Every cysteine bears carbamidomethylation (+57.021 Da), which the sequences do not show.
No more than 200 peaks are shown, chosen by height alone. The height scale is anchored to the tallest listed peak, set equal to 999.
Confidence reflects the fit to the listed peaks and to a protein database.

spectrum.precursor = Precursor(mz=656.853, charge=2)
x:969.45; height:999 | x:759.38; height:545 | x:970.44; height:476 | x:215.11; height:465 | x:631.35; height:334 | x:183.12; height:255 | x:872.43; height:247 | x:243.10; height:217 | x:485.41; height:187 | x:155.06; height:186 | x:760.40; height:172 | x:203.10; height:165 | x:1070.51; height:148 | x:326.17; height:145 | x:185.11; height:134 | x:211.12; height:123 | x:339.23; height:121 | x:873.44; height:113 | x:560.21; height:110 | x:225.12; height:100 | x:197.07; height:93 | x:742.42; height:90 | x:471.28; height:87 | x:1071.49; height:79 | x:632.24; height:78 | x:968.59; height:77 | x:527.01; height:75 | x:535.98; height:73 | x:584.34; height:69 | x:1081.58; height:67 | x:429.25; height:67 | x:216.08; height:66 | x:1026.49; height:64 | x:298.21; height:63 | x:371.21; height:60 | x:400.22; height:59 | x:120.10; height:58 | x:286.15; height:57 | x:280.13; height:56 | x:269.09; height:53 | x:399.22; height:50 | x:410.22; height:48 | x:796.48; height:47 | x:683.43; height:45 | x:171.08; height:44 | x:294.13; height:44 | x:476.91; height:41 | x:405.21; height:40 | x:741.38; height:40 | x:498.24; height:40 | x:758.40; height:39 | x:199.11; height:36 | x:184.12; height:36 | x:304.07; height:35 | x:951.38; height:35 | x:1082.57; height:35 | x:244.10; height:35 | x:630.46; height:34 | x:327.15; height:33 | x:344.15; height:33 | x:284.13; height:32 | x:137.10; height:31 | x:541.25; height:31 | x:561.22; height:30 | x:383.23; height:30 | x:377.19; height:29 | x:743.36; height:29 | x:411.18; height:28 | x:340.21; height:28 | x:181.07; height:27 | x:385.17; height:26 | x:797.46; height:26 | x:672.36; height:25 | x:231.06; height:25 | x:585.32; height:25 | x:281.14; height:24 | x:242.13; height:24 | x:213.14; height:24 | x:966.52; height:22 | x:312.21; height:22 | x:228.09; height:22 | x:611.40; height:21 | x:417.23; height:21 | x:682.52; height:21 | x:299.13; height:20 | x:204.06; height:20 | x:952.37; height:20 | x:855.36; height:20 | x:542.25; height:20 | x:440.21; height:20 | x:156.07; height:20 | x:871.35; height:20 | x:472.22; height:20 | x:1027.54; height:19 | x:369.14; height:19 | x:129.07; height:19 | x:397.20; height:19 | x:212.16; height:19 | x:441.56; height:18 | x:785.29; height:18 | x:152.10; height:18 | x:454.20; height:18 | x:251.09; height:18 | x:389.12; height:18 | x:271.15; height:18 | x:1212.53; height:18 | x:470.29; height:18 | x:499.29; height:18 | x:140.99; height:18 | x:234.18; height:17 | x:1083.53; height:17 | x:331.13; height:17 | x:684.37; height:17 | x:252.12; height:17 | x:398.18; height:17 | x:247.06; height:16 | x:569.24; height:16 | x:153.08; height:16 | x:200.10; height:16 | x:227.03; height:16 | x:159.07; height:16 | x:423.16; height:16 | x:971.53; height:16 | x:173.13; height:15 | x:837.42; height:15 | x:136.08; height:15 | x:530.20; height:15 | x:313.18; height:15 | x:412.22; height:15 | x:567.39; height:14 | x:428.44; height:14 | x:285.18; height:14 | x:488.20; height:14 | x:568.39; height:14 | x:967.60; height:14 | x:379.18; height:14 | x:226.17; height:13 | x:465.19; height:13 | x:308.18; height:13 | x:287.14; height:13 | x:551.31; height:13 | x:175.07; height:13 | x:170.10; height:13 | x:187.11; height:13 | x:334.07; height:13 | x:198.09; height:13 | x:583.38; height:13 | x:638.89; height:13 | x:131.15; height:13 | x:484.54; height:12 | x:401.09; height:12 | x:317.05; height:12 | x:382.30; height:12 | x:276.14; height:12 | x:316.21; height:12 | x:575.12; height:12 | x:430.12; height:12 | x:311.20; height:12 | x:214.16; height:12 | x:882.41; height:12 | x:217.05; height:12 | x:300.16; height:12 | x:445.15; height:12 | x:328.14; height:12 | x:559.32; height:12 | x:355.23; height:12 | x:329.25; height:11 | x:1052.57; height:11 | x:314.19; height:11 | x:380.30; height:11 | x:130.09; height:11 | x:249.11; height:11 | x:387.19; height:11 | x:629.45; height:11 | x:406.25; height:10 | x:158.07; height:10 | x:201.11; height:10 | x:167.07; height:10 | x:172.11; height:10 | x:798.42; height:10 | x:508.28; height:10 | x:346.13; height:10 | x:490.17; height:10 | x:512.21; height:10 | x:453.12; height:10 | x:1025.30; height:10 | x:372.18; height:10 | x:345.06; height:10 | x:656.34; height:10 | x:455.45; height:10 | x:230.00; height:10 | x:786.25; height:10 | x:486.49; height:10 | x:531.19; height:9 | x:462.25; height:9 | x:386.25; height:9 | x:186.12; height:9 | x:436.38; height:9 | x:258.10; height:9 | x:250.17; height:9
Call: ELTPLQAMMLR(+10) [99%]
Backbone bonds with an ion: 9 of 10
Measured neutral mass: 1311.691 Da
Fragment annotation:
185.11,y1
298.21,y2
429.25,y3
560.21,y4
631.35,y5
759.38,y6
872.43,y7
969.45,y8
485.41,y8++
1070.51,y9
243.10,b2
344.15,b3
280.13,y2-H2O
741.38,y6-H2O
742.42,y6-NH3
225.12,b2-H2O
326.17,b3-H2O
215.11,a2
430.12,y3 M+1
561.22,y4 M+1
632.24,y5 M+1
743.36,y6-NH3 M+1
760.40,y6 M+1
873.44,y7 M+1
970.44,y8 M+1
1071.49,y9 M+1

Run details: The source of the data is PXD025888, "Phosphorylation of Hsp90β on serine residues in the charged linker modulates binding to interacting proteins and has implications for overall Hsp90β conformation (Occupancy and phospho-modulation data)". Species of origin: Homo sapiens. Spectrometer: Orbitrap Fusion. Fragments were measured at unit resolution, so match them within 0.5 m/z.